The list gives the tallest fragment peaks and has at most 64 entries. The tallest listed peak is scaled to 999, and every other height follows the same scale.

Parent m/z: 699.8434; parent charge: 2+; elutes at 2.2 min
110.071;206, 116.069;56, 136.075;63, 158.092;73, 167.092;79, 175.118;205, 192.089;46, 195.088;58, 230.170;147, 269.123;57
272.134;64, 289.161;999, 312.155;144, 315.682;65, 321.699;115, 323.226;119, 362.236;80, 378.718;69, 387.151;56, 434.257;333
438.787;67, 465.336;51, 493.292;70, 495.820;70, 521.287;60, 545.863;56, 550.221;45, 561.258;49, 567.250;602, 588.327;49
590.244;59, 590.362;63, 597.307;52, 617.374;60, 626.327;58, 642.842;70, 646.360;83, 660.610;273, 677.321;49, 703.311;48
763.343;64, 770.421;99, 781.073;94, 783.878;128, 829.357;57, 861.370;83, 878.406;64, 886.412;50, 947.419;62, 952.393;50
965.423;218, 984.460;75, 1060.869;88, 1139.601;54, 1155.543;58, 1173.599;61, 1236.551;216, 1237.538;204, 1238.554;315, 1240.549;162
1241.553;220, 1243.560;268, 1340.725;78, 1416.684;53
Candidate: (tmtpro)-ESPVDYDGGR
Chance of being right: 0.99
Could also be: n/a
PTMs: a TMTpro tag on the N-terminus; Molecular formula: C53[13C]7H92N14[15N]2O22; Matched intensity: 41%; Protein match: Protein disulfide-isomerase A6 (PDIA6, Q15084); Location: 247-256; Cleavage: one end was not made by the enzyme; Order taken from the database: P3-D5, Y6-D7
Fragment ions: 289.161 (y3); 567.250 (y5); 434.257 (b1); 965.423 (y9); 175.118 (y1); 312.155 (internal PVD); 861.370 (y8-NH3); 158.092 (y1-NH3); 493.292 (a2); 272.134 (y3-NH3); 763.343 (y7-H2O); 878.406 (y8); 136.075 (imm Y); 947.419 (y9-H2O); 521.287 (b2); 590.244 (internal PVDYD); 550.221 (y5-NH3)

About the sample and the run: Organism: Homo sapiens. Sample conditions: run type: fraction series; material: spinal cord tissue; extract: high-pH reversed-phase peptide fraction; fraction: 25. Enzyme used for proteolysis: trypsin. Run on Orbitrap Astral, fragmented with HCD.